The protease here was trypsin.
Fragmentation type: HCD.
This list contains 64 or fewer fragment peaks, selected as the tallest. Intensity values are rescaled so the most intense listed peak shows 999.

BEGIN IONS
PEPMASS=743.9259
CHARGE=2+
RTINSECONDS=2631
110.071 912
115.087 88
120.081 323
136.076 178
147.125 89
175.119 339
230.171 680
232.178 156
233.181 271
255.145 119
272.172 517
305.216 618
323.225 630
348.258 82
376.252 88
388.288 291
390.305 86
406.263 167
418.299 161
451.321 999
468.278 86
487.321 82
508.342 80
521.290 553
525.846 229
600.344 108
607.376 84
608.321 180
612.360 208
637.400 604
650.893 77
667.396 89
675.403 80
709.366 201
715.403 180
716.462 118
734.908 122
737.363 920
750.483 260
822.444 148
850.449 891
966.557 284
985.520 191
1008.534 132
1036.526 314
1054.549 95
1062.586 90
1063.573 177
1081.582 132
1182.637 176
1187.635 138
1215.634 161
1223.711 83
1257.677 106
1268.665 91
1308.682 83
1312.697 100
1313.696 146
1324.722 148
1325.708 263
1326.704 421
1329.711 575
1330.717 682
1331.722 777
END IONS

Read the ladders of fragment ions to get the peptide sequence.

The precursor at m/z 743.9259 with charge 2+ has a neutral mass of 1485.837 Da.

y ladder from the C-terminus, baseline water + proton = 19.018:
y1 451.321: +432.303 = K(+304.21)
y2 637.400: +186.079 = W
y3 750.483: +113.083 = L/I
y5 966.557: +216.074 = a gap that could be D + T, or E + S
y6 1081.582: +115.025 = D
Between the last y ion and the whole peptide (MH+): 405.26 = T with the terminal +304.21

We read the b series from the N-terminus, starting from a proton (1.007):
b1 406.263: +405.256 = T with the terminal +304.21
b2 521.290: +115.027 = D
b3 608.321: +87.031 = S
b4 737.363: +129.042 = E
b5 850.449: +113.086 = L/I
b6 1036.526: +186.077 = W
From the last b ion up to MH+ less water: 432.31 = K(+304.21)

With a calculated mass of 1485.832 Da, (+304.21)-TDSELWK(+304.21) is the matched peptide. The steps do not tell L from I, so the letters chosen there are not shown by the ladders.

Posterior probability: 99%
Fragment annotation: 451.32 = y1 +K(+304.21), 637.40 = y2 +W, 750.48 = y3 +L, 966.56 = y5 +SE, 1081.58 = y6 +D, 406.26 = b1 +(+304.21)-T, 521.29 = b2 +D, 608.32 = b3 +S, 737.36 = b4 +E, 850.45 = b5 +L, 1036.53 = b6 +W, 1063.57 = y6-H2O, 709.37 = a4, 1008.53 = a6, 305.22 = tag ion